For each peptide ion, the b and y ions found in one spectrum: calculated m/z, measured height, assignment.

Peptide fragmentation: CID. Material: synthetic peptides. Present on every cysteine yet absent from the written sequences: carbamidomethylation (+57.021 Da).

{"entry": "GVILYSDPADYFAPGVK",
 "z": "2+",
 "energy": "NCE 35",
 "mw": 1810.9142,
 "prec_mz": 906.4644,
 "peak_list": [[270.181, 2.8, "b3"], [303.203, 0.9, "y3"], [383.265, 9.7, "b4"], [400.255, 46.0, "y4"], [471.293, 16.8, "y5"], [546.329, 20.1, "b5"], [590.288, 0.5, "y11++"], [618.361, 11.5, "y6"], [633.361, 11.4, "b6"], [715.335, 3.0, "y13++"], [748.388, 29.1, "b7"], [771.877, 18.6, "y14++"], [781.424, 8.4, "y7"], [828.419, 9.8, "y15++"], [845.440, 0.9, "b8"], [896.451, 5.1, "y8"], [916.477, 2.0, "b9"], [967.488, 3.0, "y9"], [1031.504, 7.0, "b10"], [1064.541, 100.0, "y10"], [1179.568, 39.5, "y11"], [1194.568, 11.8, "b11"], [1266.600, 68.6, "y12"], [1341.636, 23.3, "b12"], [1412.673, 70.8, "b13"], [1429.663, 38.5, "y13"], [1509.726, 1.5, "b14"], [1542.747, 4.8, "y14"], [1566.747, 0.4, "b15"], [1655.832, 0.1, "y15"], [1665.816, 9.4, "b16"]]}

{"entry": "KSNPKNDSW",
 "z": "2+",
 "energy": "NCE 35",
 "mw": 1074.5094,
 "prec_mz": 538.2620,
 "peak_list": [[205.097, 40.5, "y1"], [214.119, 0.1, "b4++"], [292.129, 0.1, "y2"], [325.151, 0.2, "y5++"], [330.177, 0.2, "b3"], [335.188, 0.2, "b6++"], [392.701, 1.2, "b7++"], [427.230, 10.4, "b4"], [436.217, 22.1, "b8++"], [474.215, 0.6, "y8++"], [521.199, 15.8, "y4"], [555.325, 3.7, "b5"], [649.294, 2.7, "y5"], [669.368, 0.2, "b6"], [746.347, 0.1, "y6"], [784.395, 1.2, "b7"], [860.390, 0.1, "y7"], [871.427, 100.0, "b8"], [947.422, 1.7, "y8"]]}

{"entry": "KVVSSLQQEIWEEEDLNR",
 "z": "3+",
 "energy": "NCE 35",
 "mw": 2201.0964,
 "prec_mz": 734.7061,
 "peak_list": [[228.171, 1.9, "b2"], [251.155, 0.4, "b5++"], [259.140, 1.9, "y4++"], [289.162, 22.7, "y2"], [307.697, 2.6, "b6++"], [323.661, 1.1, "y5++"], [327.239, 11.6, "b3"], [388.183, 7.4, "y6++"], [402.246, 14.8, "y3"], [414.271, 10.7, "b4"], [435.756, 4.6, "b8++"], [452.704, 4.7, "y7++"], [500.277, 33.4, "b9++"], [501.303, 8.2, "b5"], [517.273, 43.4, "y4"], [545.744, 56.2, "y8++"], [556.819, 61.6, "b10++"], [602.286, 14.7, "y9++"], [614.387, 22.2, "b6"], [646.315, 60.1, "y5"], [649.859, 71.7, "b11++"], [666.807, 13.3, "y10++"], [714.380, 92.3, "b12++"], [742.446, 11.9, "b7"], [775.358, 100.0, "y6"], [778.901, 59.3, "b13++"], [794.866, 14.1, "y12++"], [843.423, 53.9, "b14++"], [851.408, 6.6, "y13++"], [870.504, 9.3, "b8"], [900.936, 32.0, "b15++"], [904.401, 67.7, "y7"], [938.440, 20.2, "y15++"], [957.478, 53.0, "b16++"], [987.974, 23.1, "y16++"], [999.547, 36.2, "b9"], [1014.500, 49.1, "b17++"], [1037.508, 19.4, "y17++"], [1090.480, 94.3, "y8"], [1112.631, 59.8, "b10"], [1203.564, 6.4, "y9"], [1298.710, 6.5, "b11"], [1332.607, 0.5, "y10"], [1427.753, 0.7, "b12"], [1460.665, 0.5, "y11"], [1685.838, 0.7, "b14"]]}

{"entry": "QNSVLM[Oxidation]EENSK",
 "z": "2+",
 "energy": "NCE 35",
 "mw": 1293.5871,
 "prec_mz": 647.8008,
 "peak_list": [[234.145, 5.0, "y2"], [243.109, 5.5, "b2"], [330.141, 3.3, "b3"], [348.188, 18.7, "y3"], [377.158, 0.7, "y6++"], [429.209, 4.4, "b4"], [433.700, 3.2, "y7++"], [477.230, 14.9, "y4"], [483.234, 3.3, "y8++"], [526.750, 12.0, "y9++"], [542.293, 2.5, "b5"], [583.772, 3.0, "y10++"], [606.273, 57.8, "y5"], [689.329, 4.1, "b6"], [753.308, 65.7, "y6"], [818.371, 1.8, "b7"], [866.392, 100.0, "y7"], [947.414, 4.6, "b8"], [965.461, 13.7, "y8"], [1052.493, 22.0, "y9"], [1061.457, 1.9, "b9"], [1148.489, 1.6, "b10"], [1166.536, 2.0, "y10"]]}

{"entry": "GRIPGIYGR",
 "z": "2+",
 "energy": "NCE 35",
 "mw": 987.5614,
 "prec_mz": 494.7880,
 "peak_list": [[175.119, 11.9, "y1"], [214.130, 28.3, "b2"], [232.140, 3.0, "y2"], [241.148, 0.4, "b5++"], [283.158, 3.2, "y5++"], [297.690, 0.7, "b6++"], [327.214, 9.6, "b3"], [331.685, 23.9, "y6++"], [379.221, 4.9, "b7++"], [388.227, 6.7, "y7++"], [395.204, 11.0, "y3"], [407.732, 1.2, "b8++"], [424.267, 4.5, "b4"], [466.277, 7.8, "y8++"], [481.288, 5.8, "b5"], [508.288, 4.1, "y4"], [565.309, 14.9, "y5"], [594.372, 26.9, "b6"], [662.362, 100.0, "y6"], [757.436, 17.6, "b7"], [775.446, 41.1, "y7"], [814.457, 17.6, "b8"]]}

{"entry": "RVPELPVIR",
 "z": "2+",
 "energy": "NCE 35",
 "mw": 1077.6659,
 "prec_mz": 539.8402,
 "peak_list": [[175.119, 27.9, "y1"], [241.640, 0.3, "b4++"], [242.666, 0.3, "y4++"], [256.177, 11.1, "b2"], [288.203, 2.9, "y2"], [298.182, 0.9, "b5++"], [346.708, 11.9, "b6++"], [353.230, 0.3, "b3"], [387.271, 1.3, "y3"], [396.242, 1.5, "b7++"], [412.255, 15.8, "y7++"], [452.784, 2.0, "b8++"], [461.790, 3.0, "y8++"], [482.272, 61.6, "b4"], [484.324, 16.1, "y4"], [595.356, 37.3, "b5"], [597.408, 84.3, "y5"], [692.409, 1.8, "b6"], [726.451, 5.1, "y6"], [791.477, 57.6, "b7"], [823.504, 100.0, "y7"], [904.561, 66.3, "b8"], [922.572, 48.5, "y8"]]}

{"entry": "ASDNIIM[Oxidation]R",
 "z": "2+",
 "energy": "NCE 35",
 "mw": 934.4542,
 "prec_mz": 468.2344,
 "peak_list": [[159.076, 4.9, "b2"], [175.119, 11.1, "y1"], [274.103, 3.3, "b3"], [322.154, 25.4, "y2"], [331.686, 0.2, "y5++"], [388.146, 5.9, "b4"], [389.200, 20.1, "y6++"], [432.716, 13.3, "y7++"], [435.238, 100.0, "y3"], [501.230, 35.4, "b5"], [548.323, 14.0, "y4"], [614.314, 8.7, "b6"], [662.365, 16.4, "y5"], [761.350, 10.5, "b7"], [777.392, 23.8, "y6"], [864.424, 1.0, "y7"]]}

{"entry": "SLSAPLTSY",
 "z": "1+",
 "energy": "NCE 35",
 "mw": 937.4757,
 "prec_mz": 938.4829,
 "peak_list": [[269.113, 0.1, "y2"], [288.155, 0.1, "b3"], [359.193, 0.4, "b4"], [370.161, 1.8, "y3"], [456.245, 1.2, "b5"], [483.245, 0.6, "y4"], [569.329, 6.8, "b6"], [580.298, 100.0, "y5"], [651.335, 15.0, "y6"], [670.377, 12.8, "b7"], [738.367, 8.4, "y7"], [757.409, 22.3, "b8"], [851.451, 0.1, "y8"]]}

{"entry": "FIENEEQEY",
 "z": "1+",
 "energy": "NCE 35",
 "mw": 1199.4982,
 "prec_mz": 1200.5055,
 "peak_list": [[390.202, 1.9, "b3"], [439.182, 4.4, "y3"], [504.245, 2.7, "b4"], [568.225, 2.5, "y4"], [633.288, 20.6, "b5"], [697.268, 3.3, "y5"], [762.330, 24.3, "b6"], [811.310, 10.7, "y6"], [890.389, 35.5, "b7"], [940.353, 12.5, "y7"], [1019.432, 100.0, "b8"], [1053.437, 0.8, "y8"]]}

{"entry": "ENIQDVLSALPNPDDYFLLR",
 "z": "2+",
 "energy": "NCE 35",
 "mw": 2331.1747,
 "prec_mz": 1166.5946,
 "peak_list": [[357.177, 1.2, "b3"], [401.287, 2.3, "y3"], [485.235, 0.5, "b4"], [548.355, 1.9, "y4"], [600.262, 1.5, "b5"], [625.314, 1.0, "y10++"], [699.331, 2.9, "b6"], [711.419, 2.6, "y5"], [717.375, 0.2, "y12++"], [760.891, 0.9, "y13++"], [812.415, 4.9, "b7"], [817.433, 0.8, "y14++"], [826.446, 2.3, "y6"], [866.967, 1.3, "y15++"], [899.447, 2.2, "b8"], [924.481, 1.7, "y16++"], [941.473, 1.2, "y7"], [970.484, 14.5, "b9"], [1038.526, 12.0, "y8"], [1045.052, 1.7, "y18++"], [1083.568, 27.9, "b10"], [1102.073, 1.9, "y19++"], [1152.568, 3.1, "y9"], [1180.621, 2.0, "b11"], [1249.621, 100.0, "y10"], [1294.664, 0.9, "b12"], [1362.705, 26.4, "y11"], [1433.742, 8.2, "y12"], [1506.743, 1.7, "b14"], [1520.774, 10.4, "y13"], [1633.858, 3.4, "y14"], [1732.927, 2.2, "y15"], [1784.834, 0.9, "b16"], [1847.954, 0.6, "y16"], [1931.902, 0.4, "b17"], [1976.012, 0.3, "y17"]]}

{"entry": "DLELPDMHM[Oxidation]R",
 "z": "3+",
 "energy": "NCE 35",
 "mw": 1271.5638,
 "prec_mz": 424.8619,
 "peak_list": [[175.119, 1.9, "y1"], [229.118, 24.3, "b2"], [230.110, 3.0, "y3++"], [295.631, 9.6, "y4++"], [322.154, 1.3, "y2"], [353.144, 2.0, "y5++"], [358.161, 7.1, "b3"], [401.670, 28.8, "y6++"], [458.212, 51.8, "y7++"], [459.213, 4.0, "y3"], [471.245, 5.5, "b4"], [476.216, 0.4, "b8++"], [522.734, 100.0, "y8++"], [568.298, 0.1, "b5"], [579.276, 1.1, "y9++"], [590.254, 1.0, "y4"], [683.325, 0.8, "b6"], [705.281, 0.1, "y5"], [802.333, 0.9, "y6"]]}